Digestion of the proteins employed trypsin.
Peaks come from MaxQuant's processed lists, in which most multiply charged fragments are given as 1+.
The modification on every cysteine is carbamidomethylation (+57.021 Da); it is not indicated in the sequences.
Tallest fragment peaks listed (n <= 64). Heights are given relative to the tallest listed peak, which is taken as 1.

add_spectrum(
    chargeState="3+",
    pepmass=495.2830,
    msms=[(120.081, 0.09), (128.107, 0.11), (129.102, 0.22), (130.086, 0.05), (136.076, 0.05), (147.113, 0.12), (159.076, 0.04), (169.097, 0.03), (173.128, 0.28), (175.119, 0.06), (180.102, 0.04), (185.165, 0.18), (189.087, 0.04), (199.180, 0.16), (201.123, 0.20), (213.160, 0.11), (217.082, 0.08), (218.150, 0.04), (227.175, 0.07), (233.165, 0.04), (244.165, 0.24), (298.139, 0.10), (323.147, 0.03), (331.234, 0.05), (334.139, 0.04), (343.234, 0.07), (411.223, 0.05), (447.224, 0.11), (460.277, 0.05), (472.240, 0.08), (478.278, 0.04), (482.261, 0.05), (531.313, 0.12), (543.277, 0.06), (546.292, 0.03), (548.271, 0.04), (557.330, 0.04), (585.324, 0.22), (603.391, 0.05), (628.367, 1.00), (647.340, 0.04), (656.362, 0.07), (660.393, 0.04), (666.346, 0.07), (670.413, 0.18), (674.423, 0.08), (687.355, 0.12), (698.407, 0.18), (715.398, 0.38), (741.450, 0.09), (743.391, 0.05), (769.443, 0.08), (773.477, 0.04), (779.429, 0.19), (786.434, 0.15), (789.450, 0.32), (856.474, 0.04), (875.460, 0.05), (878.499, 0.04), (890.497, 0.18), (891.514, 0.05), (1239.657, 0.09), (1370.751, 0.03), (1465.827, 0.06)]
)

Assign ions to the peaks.
628.37 y6 | 715.40 y7 | 129.10 y1-H2O | 585.32 b5 | 201.12 y2-NH3 | 670.41 a6 | 698.41 b6 | 199.18 a2 | 786.43 y8 | 531.31 y5 | 147.11 y1 | 298.14 PAE internal | 1239.66 y12-H2O | 741.45 a7 | 769.44 b7 | 472.24 LKDD internal | 227.18 b2 | 411.22 PAEL internal | 130.09 y1-NH3 | 460.28 y4 | 482.26 PAELA internal | 331.23 y3 | 218.15 y2 | 557.33 a5 | 159.08 AS internal | 856.47 b8 | 1370.75 y13 | 169.10 PA internal

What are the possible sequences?
ILKDDIASPAELAK (prob. 99%)

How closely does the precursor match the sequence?
Since the calculated m/z is 495.2837, the error works out to -1.5 ppm.

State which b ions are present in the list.
b2, b5, b6, b7 and b8.

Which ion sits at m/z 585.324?
At m/z 585.324 the ion is b5, which denotes the first 5 residues (ILKDD), charge 1+.

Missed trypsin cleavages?
missed=1; after K3.